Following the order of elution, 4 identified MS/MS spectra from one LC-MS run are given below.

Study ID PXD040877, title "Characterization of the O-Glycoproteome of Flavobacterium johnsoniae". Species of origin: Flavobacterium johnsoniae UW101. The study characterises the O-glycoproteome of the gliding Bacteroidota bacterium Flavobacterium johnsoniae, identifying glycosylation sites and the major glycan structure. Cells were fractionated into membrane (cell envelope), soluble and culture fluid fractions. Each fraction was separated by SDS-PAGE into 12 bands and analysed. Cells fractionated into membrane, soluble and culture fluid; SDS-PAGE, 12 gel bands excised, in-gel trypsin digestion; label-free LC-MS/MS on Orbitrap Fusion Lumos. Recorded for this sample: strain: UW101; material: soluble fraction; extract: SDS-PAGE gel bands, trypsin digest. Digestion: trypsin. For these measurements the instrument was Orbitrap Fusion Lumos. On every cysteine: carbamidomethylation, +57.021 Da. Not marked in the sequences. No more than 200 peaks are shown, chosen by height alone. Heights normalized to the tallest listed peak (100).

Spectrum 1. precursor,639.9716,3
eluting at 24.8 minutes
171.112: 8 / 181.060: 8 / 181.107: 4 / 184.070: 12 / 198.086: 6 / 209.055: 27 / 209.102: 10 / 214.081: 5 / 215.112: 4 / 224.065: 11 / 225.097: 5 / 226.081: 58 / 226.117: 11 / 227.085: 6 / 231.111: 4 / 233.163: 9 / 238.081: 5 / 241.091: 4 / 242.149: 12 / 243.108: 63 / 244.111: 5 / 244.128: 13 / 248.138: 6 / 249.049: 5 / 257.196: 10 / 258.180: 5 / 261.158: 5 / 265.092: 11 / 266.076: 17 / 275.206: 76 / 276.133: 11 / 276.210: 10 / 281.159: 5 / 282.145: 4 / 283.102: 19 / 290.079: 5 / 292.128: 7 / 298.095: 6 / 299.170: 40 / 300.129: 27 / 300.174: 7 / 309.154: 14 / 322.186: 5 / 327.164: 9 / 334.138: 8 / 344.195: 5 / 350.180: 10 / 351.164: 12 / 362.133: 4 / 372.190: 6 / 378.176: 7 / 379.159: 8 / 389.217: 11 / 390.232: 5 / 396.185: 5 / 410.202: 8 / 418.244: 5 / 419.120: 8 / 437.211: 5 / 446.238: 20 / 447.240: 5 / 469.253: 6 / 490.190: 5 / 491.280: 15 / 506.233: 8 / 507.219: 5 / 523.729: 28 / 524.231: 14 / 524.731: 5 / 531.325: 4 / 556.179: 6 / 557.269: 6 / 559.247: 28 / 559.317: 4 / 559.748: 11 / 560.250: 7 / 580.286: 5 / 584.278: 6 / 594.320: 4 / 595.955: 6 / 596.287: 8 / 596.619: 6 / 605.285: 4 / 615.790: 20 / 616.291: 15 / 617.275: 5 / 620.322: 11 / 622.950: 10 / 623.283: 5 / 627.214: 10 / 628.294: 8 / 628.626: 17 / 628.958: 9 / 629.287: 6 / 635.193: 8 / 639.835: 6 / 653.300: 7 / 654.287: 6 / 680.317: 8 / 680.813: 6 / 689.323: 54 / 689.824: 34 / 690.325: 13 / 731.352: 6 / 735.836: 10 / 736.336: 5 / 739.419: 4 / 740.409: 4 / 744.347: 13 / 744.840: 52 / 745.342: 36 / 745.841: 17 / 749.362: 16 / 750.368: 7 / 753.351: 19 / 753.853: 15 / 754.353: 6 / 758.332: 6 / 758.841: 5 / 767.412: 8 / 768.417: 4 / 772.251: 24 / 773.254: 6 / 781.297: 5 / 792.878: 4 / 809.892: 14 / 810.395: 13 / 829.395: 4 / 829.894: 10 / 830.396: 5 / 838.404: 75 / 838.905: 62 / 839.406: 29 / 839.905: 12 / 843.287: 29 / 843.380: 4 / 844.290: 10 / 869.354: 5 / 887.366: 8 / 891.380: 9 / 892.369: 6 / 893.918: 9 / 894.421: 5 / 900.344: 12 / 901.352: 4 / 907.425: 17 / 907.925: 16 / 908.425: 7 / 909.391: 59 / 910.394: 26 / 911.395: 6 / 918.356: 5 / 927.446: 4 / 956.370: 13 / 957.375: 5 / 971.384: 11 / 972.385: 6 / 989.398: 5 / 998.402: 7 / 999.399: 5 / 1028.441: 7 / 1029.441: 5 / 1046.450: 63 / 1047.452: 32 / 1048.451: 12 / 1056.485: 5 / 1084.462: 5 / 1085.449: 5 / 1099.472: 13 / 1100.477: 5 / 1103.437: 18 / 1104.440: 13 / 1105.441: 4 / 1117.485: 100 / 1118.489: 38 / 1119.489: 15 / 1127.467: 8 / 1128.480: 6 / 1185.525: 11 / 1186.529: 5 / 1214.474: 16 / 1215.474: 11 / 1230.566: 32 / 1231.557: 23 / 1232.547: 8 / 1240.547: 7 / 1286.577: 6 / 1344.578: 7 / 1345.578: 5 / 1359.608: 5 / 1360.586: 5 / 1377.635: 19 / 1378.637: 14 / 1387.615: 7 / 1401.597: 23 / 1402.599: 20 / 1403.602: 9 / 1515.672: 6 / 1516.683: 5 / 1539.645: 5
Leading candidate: NQGLQFIAHCEETDKK
Confidence in the match: 99%
Explained intensity: 64%
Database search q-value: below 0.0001
Assigned peaks:
* 171.11 = int(GL)
* 181.11 = int(AH-CO)
* 209.10 = int(AH)
* 215.11 = a2
* 225.10 = b2-H2O
* 226.08 = b2-NH3
* 227.09 = b2-NH3 M+1
* 233.16 = int(FI-CO)
* 242.15 = int(LQ)
* 243.11 = b2
* 244.11 = b2 M+1
* 244.13 = int(DK)
* 248.14 = int(QF-CO)
* 257.20 = y2-H2O
* 258.18 = y2-NH3
* 261.16 = int(FI)
* 275.21 = y2
* 276.13 = int(QF)
* 276.21 = y2 M+1
* 283.10 = b3-NH3
* 290.08 = int(CE)
* 298.10 = int(HC)
* 299.17 = int(QGL)
* 300.13 = b3
* 300.17 = int(QGL) M+1
* 322.19 = int(IAH)
* 389.22 = int(LQF)
* 390.23 = y3
* 396.19 = b4-NH3
* 419.12 = int(CEE)
* 446.24 = int(GLQF)
* 447.24 = int(GLQF) M+1
* 469.25 = int(FIAH)
* 491.28 = y4
* 523.73 = y8++
* 524.23 = y8++ M+1
* 524.73 = y8++ M+2
* 556.18 = int(HCEE)
* 559.25 = y9++
* 559.75 = y9++ M+1
* 560.25 = y9++ M+2
* 615.79 = y10++
* 616.29 = y10++ M+1
* 620.32 = y5
* 680.32 = y11-H2O++
* 680.81 = y11-H2O++ M+1
* 689.32 = y11++
* 689.82 = y11++ M+1
* 690.33 = y11++ M+2
* 731.35 = y6-H2O
* 744.35 = y12-H2O++
* 744.84 = y12-NH3++
* 745.34 = y12-NH3++ M+1
* 745.84 = y12-NH3++ M+2
* 749.36 = y6
* 750.37 = y6 M+1
* 753.35 = y12++
* 753.85 = y12++ M+1
* 754.35 = y12++ M+2
* 809.89 = y13++
* 810.40 = y13++ M+1
* 829.40 = y14-H2O++
* 829.89 = y14-NH3++
* 830.40 = y14-NH3++ M+1
* 838.40 = y14++
* 838.91 = y14++ M+1
* 839.41 = y14++ M+2
* 839.91 = y14++ M+3
* 891.38 = y7-H2O
* 892.37 = y7-NH3
* 893.92 = y15-NH3++
* 894.42 = y15-NH3++ M+1
* 909.39 = y7
* 910.39 = y7 M+1
* 911.40 = y7 M+2
* 1028.44 = y8-H2O
* 1029.44 = y8-H2O M+1
* 1046.45 = y8
* 1047.45 = y8 M+1
* 1048.45 = y8 M+2
* 1099.47 = y9-H2O
* 1100.48 = y9-H2O M+1
* 1117.49 = y9
* 1118.49 = y9 M+1
* 1119.49 = y9 M+2
* 1230.57 = y10
* 1377.64 = y11
* 1378.64 = y11 M+1

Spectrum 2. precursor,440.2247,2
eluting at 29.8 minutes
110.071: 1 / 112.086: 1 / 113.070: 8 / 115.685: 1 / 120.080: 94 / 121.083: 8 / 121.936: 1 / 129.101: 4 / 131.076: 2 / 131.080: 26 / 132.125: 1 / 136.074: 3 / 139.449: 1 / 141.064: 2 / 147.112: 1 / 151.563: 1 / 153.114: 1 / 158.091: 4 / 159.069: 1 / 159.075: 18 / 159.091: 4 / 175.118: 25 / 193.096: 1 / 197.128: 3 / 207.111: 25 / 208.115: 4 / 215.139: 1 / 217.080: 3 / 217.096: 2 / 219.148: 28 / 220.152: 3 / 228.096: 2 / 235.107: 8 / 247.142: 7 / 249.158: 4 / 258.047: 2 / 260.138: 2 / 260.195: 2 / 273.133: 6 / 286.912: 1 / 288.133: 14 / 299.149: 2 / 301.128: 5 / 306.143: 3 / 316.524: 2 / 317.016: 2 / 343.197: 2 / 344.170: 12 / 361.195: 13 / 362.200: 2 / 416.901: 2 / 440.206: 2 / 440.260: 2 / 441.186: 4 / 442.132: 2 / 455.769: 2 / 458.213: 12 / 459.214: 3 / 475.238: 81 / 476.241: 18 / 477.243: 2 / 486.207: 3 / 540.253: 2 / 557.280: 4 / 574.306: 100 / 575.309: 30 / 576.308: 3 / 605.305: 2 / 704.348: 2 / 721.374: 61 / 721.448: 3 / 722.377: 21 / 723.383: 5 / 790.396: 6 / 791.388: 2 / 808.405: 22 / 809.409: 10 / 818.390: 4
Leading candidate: ASFVNWR
Confidence in the match: 99%
Explained intensity: 89%
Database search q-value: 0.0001
Assigned peaks:
* 112.09 = imm R-NH3
* 120.08 = imm F
* 121.08 = imm F M+1
* 131.08 = a2
* 141.06 = b2-H2O
* 158.09 = y1-NH3
* 159.08 = b2
* 159.09 = imm W
* 175.12 = y1
* 207.11 = int(SF-CO)
* 208.12 = int(SF-CO) M+1
* 217.10 = int(SF-H2O)
* 219.15 = int(FV-CO)
* 220.15 = int(FV-CO) M+1
* 235.11 = int(SF)
* 247.14 = int(FV)
* 273.13 = int(NW-CO)
* 288.13 = b3-H2O
* 301.13 = int(NW)
* 306.14 = b3
* 344.17 = y2-NH3
* 361.20 = y2
* 362.20 = y2 M+1
* 458.21 = y3-NH3
* 459.21 = y3-NH3 M+1
* 475.24 = y3
* 476.24 = y3 M+1
* 477.24 = y3 M+2
* 557.28 = y4-NH3
* 574.31 = y4
* 575.31 = y4 M+1
* 576.31 = y4 M+2
* 704.35 = y5-NH3
* 721.37 = y5
* 722.38 = y5 M+1
* 723.38 = y5 M+2
* 790.40 = y6-H2O
* 808.41 = y6
* 809.41 = y6 M+1

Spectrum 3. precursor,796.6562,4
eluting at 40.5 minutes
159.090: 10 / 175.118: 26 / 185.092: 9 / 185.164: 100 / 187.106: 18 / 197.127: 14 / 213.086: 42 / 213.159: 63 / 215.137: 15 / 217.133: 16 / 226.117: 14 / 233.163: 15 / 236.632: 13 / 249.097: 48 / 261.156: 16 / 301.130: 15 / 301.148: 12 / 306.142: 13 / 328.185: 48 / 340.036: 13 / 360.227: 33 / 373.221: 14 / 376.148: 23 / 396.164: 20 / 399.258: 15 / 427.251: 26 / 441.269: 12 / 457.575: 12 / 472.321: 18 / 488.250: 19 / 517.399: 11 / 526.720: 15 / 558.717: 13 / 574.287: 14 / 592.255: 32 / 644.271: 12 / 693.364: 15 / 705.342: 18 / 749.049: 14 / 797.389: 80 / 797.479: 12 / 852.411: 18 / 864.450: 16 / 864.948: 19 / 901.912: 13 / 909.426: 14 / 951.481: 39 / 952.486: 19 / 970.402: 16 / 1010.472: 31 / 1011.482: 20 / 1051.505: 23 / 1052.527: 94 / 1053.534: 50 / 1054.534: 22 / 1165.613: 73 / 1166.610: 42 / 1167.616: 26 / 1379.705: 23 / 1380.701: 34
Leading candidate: VLFVPFKDGKPSEKPEDFLTGFISDENK
Confidence in the match: 90%
Explained intensity: 26%
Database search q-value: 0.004
Assigned peaks:
* 185.16 = a2
* 213.16 = b2
* 261.16 = y2
* 301.15 = int(KDG)
* 306.14 = int(TGF)
* 360.23 = b3
* 373.22 = int(PFK)
* 488.25 = int(PFKD)
* 592.26 = y5
* 705.34 = y6
* 852.41 = y7
* 909.43 = y8
* 1010.47 = y9
* 1011.48 = y9 M+1

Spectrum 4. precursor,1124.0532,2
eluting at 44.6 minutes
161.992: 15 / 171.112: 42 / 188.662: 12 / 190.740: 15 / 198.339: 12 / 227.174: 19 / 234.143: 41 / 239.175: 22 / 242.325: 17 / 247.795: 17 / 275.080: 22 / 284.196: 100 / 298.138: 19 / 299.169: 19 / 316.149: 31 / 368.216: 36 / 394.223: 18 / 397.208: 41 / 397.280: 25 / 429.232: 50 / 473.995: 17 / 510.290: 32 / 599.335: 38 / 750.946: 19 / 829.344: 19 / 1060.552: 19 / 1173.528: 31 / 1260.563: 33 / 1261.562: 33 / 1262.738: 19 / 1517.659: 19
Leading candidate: AVILSDIFQSGFSNEELYSK
Confidence in the match: 90%
Explained intensity: 65%
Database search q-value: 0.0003
Assigned peaks:
* 171.11 = b2
* 227.17 = int(IL)
* 234.14 = y2
* 284.20 = b3
* 298.14 = int(LSD-H2O)
* 316.15 = int(LSD)
* 397.21 = y3
* 397.28 = b4
* 429.23 = int(ILSD)
* 510.29 = y4
* 599.34 = b6
* 1173.53 = y10
* 1260.56 = y11
* 1261.56 = y11 M+1
* 1517.66 = y13-H2O